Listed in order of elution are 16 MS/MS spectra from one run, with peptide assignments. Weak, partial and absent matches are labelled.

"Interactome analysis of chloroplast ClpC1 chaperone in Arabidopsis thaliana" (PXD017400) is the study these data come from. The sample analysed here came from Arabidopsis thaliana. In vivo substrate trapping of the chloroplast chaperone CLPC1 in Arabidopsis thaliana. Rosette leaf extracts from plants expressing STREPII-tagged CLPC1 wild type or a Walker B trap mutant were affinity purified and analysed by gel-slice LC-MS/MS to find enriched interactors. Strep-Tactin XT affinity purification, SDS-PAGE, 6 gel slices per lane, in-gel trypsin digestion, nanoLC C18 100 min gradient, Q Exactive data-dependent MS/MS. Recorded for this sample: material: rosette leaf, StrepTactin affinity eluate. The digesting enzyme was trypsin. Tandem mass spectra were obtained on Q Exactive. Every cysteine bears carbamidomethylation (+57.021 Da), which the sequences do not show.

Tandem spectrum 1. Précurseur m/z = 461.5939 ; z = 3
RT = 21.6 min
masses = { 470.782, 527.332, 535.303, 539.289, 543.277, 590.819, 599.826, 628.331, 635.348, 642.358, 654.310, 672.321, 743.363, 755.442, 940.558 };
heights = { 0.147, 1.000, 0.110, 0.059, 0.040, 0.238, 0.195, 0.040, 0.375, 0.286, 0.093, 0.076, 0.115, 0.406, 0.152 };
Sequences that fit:
#1 LAEEGKLDPVVGR [near certain, 99%]
Fragment annotation:
- y9^2, 470.782
- y5, 527.332
- y10^2, 535.303
- y11-H2O^2, 590.819
- y11^2, 599.826
- b6, 628.331
- y12^2, 635.348
- y6, 642.358
- y7, 755.442
- y9, 940.558

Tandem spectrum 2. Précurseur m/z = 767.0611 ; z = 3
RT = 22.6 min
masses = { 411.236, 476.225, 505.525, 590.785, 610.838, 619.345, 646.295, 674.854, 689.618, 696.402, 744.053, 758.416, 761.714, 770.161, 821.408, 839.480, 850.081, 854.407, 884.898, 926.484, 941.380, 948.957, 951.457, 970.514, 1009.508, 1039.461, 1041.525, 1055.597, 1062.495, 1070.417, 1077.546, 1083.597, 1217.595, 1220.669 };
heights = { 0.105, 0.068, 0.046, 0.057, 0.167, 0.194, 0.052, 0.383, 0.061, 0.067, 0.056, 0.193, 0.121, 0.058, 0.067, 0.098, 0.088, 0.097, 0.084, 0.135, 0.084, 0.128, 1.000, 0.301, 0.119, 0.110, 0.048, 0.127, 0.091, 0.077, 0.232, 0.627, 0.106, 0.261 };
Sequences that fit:
#1 RSLPNATVMIHQPSGGYSGQAK [very likely, 90%]
Fragment annotation:
- b8-H2O^2, 411.236
- y10^2, 476.225
- b11^2, 610.838
- b12^2, 674.854
- b8, 839.480
- y9, 854.407
- b18^2, 948.957
- y10, 951.457
- b9, 970.514
- b20^2, 1041.525
- y11-NH3, 1062.495
- b10, 1083.597
- b11, 1220.669

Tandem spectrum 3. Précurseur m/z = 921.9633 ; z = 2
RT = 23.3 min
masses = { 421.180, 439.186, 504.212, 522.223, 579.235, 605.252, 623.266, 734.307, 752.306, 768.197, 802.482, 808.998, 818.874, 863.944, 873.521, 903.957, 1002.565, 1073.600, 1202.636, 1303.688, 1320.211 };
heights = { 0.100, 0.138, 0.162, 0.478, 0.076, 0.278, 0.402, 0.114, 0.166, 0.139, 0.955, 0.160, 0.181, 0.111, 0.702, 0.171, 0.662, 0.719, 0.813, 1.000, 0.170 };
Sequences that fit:
#1 (pyro)-QPETTTEAEAPSLTTKR [very likely, 90%]
Fragment annotation:
- b4-H2O, 421.180
- b4, 439.186
- b5-H2O, 522.223
- b6-H2O, 623.266
- b7-H2O, 752.306
- y7, 802.482
- y8, 873.521
- y9, 1002.565
- y10, 1073.600
- y11, 1202.636
- y12, 1303.688

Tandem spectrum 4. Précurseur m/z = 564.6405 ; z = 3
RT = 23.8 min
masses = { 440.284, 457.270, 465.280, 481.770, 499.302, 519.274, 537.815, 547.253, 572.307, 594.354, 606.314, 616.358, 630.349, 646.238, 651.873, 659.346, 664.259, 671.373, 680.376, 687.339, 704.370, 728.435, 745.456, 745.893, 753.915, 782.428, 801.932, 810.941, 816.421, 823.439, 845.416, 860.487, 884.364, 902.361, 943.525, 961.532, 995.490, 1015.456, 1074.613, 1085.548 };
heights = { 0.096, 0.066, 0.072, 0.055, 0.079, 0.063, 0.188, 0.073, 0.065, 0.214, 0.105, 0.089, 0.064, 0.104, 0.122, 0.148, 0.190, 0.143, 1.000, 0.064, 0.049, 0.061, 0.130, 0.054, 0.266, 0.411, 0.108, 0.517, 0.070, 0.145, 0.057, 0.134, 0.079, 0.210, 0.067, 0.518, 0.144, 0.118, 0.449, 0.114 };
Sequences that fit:
#1 AGGFGDILTDQKVDKK [near certain, 99%]
Fragment annotation:
- y9^2, 537.815
- y10^2, 594.354
- y11^2, 651.873
- y12-H2O^2, 671.373
- y12^2, 680.376
- y6-NH3, 728.435
- y6, 745.456
- y13^2, 753.915
- y14^2, 782.428
- y15-H2O^2, 801.932
- y15^2, 810.941
- y7, 860.487
- y8-H2O, 943.525
- y8, 961.532
- y9, 1074.613

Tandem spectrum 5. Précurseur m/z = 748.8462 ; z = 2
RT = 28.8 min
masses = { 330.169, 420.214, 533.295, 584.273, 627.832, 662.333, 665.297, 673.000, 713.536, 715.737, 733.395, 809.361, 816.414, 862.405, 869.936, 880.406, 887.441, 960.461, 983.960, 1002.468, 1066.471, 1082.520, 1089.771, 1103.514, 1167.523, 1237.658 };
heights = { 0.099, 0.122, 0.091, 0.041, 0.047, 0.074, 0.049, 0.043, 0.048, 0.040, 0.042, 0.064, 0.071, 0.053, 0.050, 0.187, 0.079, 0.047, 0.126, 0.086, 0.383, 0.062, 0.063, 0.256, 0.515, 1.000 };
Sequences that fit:
#1 TDITDAAM(ox)ELGSEK [near certain, 99%]
Fragment annotation:
- b3, 330.169
- y4, 420.214
- y5, 533.295
- y11^2, 584.273
- y6, 662.333
- y7, 809.361
- y8-CH4SO, 816.414
- y8-H2O, 862.405
- y8, 880.406
- y10, 1066.471
- y11, 1167.523

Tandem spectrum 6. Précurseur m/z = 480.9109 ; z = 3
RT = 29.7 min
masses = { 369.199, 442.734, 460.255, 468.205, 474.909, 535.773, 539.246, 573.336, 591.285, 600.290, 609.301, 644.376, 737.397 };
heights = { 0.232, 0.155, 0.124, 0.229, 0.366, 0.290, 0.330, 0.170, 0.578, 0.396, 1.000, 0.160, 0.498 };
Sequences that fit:
#1 QIEDAFKEFSAR [very likely, 90%]
Fragment annotation:
- y6^2, 369.199
- y7^2, 442.734
- b4-H2O, 468.205
- precursor-H2O^3, 474.909
- y9^2, 535.773
- b5-H2O, 539.246
- y5-H2O, 591.285
- y10^2, 600.290
- y5, 609.301
- y6, 737.397

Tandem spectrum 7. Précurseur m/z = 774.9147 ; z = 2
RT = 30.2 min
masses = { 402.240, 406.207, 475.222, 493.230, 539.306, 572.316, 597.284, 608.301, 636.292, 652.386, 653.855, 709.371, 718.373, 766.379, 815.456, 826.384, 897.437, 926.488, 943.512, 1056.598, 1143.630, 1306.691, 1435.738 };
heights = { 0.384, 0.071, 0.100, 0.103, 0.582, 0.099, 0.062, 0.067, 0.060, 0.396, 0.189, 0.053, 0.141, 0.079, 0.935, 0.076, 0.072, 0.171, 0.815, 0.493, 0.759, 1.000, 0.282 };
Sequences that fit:
#1 IEYSLQYIHGIGR [near certain, 99%]
Fragment annotation:
- b4-H2O, 475.222
- b4, 493.230
- y5, 539.306
- y10^2, 572.316
- y6, 652.386
- y11^2, 653.855
- y12-H2O^2, 709.371
- y12^2, 718.373
- y7, 815.456
- b7, 897.437
- y8-NH3, 926.488
- y8, 943.512
- y9, 1056.598
- y10, 1143.630
- y11, 1306.691
- y12, 1435.738

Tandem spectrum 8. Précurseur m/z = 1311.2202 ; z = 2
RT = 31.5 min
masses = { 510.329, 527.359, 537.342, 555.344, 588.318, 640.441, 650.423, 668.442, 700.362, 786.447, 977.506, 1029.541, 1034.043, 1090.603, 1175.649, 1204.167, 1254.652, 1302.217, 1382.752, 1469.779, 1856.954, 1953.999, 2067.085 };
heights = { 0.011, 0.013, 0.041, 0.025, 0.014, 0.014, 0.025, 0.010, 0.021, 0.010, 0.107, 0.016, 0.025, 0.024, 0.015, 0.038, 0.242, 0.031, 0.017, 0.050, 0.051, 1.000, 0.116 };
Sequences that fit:
#1 TLGGILLPSTAQSKPQGGEVVAVGEGR [very likely, 90%]
Fragment annotation:
- a6, 527.359
- b6-H2O, 537.342
- b6, 555.344
- y6, 588.318
- a7, 640.441
- b7-H2O, 650.423
- b7, 668.442
- y8, 786.447
- y20^2, 977.506
- y11, 1029.541
- y21^2, 1034.043
- y22^2, 1090.603
- y24^2, 1175.649
- y25^2, 1204.167
- y13, 1254.652
- precursor-H2O^2, 1302.217
- y14, 1382.752
- y15, 1469.779
- y19, 1856.954
- y20, 1953.999
- y21, 2067.085

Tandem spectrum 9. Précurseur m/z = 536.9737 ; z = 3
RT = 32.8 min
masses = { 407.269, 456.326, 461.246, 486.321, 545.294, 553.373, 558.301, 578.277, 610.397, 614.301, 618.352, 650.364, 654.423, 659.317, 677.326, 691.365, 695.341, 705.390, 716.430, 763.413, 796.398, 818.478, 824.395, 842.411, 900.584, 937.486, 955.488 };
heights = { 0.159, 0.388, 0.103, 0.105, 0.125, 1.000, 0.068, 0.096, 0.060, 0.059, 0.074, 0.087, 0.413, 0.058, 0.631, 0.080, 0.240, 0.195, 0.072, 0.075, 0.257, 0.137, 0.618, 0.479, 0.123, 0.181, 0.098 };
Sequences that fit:
#1 EVLHTDFLTPPIVK [very likely, 90%]
Fragment annotation:
- int(PPIV), 407.269
- y4, 456.326
- y5, 553.373
- y6, 654.423
- b6-H2O, 677.326
- b6, 695.341
- b7-H2O, 824.395
- b7, 842.411
- b8-H2O, 937.486
- b8, 955.488

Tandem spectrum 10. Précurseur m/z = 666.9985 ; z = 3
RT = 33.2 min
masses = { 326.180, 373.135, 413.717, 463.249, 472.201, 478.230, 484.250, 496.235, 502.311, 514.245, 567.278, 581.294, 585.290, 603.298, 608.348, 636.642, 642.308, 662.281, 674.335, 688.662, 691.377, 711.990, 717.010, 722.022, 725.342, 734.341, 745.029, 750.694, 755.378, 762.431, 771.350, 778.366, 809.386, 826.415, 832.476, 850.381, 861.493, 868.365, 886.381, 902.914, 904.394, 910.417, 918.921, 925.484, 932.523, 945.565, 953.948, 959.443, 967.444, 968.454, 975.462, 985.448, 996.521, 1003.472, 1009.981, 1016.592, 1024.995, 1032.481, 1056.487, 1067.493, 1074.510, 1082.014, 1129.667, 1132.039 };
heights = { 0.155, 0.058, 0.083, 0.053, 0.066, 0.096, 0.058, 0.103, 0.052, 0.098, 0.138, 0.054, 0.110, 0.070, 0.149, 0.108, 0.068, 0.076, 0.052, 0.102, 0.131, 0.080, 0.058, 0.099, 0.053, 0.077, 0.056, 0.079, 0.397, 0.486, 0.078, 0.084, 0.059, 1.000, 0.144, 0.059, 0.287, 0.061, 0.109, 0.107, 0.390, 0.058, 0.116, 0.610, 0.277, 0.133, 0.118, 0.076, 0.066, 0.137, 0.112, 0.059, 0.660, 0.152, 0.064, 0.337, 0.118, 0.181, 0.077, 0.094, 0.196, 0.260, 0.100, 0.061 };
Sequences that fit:
#1 ELTSTAGEDVAVAM(ox)NTFVK [very likely, 90%]
Fragment annotation:
- int(AGED), 373.135
- y7^2, 413.717
- y8^2, 463.249
- b5-H2O, 514.245
- b6-H2O, 585.290
- b6, 603.298
- y5, 608.348
- b7-H2O, 642.308
- y6-CH4SO, 691.377
- y14-H2O^2, 725.342
- y6, 755.378
- b8-H2O, 771.350
- y7-NH3, 809.386
- y7, 826.415
- b9-H2O, 886.381
- b9, 904.394
- y8, 925.484
- y9-CH4SO, 932.523
- a10, 975.462
- b10-H2O, 985.448
- y9, 996.521
- b10, 1003.472
- b11-H2O, 1056.487
- b11, 1074.510

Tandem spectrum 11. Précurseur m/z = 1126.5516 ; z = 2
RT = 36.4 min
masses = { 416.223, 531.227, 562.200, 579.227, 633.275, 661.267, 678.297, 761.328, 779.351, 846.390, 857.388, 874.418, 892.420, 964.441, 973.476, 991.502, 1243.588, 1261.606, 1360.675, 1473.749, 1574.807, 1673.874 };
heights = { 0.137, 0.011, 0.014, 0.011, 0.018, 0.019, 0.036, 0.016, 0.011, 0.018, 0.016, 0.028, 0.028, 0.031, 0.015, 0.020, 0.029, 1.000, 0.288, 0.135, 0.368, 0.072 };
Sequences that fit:
#1 FMDANVTLVPSITSSSADPSGR [very likely, 90%]
Fragment annotation:
- y4, 416.223
- b5-NH3, 562.200
- b5, 579.227
- b6-NH3, 661.267
- b6, 678.297
- b7-H2O, 761.328
- b7, 779.351
- b8-H2O, 874.418
- b8, 892.420
- y10, 964.441
- b9-H2O, 973.476
- b9, 991.502
- y13-H2O, 1243.588
- y13, 1261.606
- y14, 1360.675
- y15, 1473.749
- y16, 1574.807
- y17, 1673.874

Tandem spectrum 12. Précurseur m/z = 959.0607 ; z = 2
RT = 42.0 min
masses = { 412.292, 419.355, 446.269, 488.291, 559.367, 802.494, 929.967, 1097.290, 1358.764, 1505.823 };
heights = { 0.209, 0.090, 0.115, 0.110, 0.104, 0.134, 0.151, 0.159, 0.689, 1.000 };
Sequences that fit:
#1 GKLIFGSVTAQDLVDIIK [toss-up, 60%]
#2 anything else [toss-up, 40%]
Fragment annotation:
- b4, 412.292
- b5, 559.367
- b8, 802.494
- y13, 1358.764
- y14, 1505.823

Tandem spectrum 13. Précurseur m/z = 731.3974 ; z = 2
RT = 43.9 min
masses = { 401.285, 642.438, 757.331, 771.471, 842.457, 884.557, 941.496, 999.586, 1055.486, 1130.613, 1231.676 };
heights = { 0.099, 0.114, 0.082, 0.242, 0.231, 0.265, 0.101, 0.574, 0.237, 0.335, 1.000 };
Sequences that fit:
#1 VMTMDIEQLLLR [near certain, 99%]
Fragment annotation:
- y3, 401.285
- y5, 642.438
- y6, 771.471
- y7, 884.557
- y8, 999.586
- y9, 1130.613
- y10, 1231.676

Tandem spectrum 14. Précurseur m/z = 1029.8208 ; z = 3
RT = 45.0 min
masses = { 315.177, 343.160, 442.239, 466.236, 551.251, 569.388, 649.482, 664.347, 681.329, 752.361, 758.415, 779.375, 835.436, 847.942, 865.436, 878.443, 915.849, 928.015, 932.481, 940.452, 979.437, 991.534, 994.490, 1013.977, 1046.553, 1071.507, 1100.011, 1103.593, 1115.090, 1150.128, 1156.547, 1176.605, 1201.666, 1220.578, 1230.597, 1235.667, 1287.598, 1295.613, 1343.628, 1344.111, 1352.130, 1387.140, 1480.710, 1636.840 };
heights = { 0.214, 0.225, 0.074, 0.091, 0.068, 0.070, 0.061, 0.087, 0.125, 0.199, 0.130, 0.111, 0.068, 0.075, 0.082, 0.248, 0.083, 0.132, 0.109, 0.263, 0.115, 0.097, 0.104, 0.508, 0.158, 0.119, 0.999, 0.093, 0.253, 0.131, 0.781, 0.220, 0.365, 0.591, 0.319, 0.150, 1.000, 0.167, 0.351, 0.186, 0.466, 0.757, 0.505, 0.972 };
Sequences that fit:
#1 SNLAQDFLGDFGARDPYPEEIASQFGDK [near certain, 99%]
Fragment annotation:
- y4, 466.236
- y6, 681.329
- y7, 752.361
- y8, 865.436
- y17^2, 940.452
- y9, 994.490
- y18^2, 1013.977
- y19^2, 1071.507
- y20^2, 1100.011
- y21^2, 1156.547
- y11, 1220.578
- y23^2, 1287.598
- y25^2, 1387.140
- y13, 1480.710

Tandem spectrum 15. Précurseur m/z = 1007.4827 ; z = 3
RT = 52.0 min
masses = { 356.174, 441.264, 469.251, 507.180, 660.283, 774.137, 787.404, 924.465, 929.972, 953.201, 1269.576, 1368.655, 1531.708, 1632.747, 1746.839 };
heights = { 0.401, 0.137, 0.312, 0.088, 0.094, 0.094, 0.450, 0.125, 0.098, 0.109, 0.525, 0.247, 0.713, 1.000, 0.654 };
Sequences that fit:
#1 (pyro)-QMLLFSSDQELLTYVTDEHPEWEVK [very likely, 90%]
Fragment annotation:
- b4, 469.251
- y6, 787.404
- y7, 924.465
- y15^2, 929.972
- y10, 1269.576
- y11, 1368.655
- y12, 1531.708
- y13, 1632.747

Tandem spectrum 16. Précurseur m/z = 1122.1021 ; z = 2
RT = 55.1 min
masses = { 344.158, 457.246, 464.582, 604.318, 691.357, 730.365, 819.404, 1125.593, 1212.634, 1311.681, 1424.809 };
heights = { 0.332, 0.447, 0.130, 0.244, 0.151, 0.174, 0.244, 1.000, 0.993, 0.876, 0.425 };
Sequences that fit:
#1 (ac)-MLGIFSGAIVSPPEELVAAGSR [very likely, 90%]
Fragment annotation:
- b3, 344.158
- b4, 457.246
- b5, 604.318
- b6, 691.357
- b7-H2O, 730.365
- b8, 819.404
- y11, 1125.593
- y12, 1212.634
- y13, 1311.681